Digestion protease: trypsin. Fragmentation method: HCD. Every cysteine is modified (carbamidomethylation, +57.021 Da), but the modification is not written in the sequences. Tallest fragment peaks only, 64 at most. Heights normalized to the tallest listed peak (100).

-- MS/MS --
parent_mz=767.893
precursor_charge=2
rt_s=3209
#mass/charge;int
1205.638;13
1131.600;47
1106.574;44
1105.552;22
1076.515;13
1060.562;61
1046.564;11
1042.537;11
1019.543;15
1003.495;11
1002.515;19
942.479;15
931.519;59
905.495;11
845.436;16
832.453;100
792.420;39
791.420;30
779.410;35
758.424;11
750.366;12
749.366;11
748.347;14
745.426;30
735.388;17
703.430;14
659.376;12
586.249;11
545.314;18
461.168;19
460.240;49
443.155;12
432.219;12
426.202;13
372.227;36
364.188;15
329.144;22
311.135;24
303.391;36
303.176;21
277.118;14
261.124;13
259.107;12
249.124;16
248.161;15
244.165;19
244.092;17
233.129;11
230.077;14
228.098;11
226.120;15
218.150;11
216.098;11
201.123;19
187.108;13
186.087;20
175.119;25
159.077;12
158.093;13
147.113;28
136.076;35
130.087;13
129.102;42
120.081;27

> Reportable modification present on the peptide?
No reportable modification.

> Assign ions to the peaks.
175.119,y1
303.176,y2
432.219,y3
745.426,y6
832.453,y7
931.519,y8
1060.562,y9
1131.600,y10
159.077,b2
158.093,y1-NH3
228.098,b3-H2O
586.249,b7-H2O

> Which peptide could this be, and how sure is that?
ASSGTAEVSSILEQR, very high, 99%

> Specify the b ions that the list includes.
b2.

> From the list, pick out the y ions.
y1, y2, y3, y6, y7, y8, y9 and y10.

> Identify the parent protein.
ATP synthase subunit alpha (ATP5A1, A0A2B4T1C4), residues 44 to 58.

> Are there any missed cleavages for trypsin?
It has none.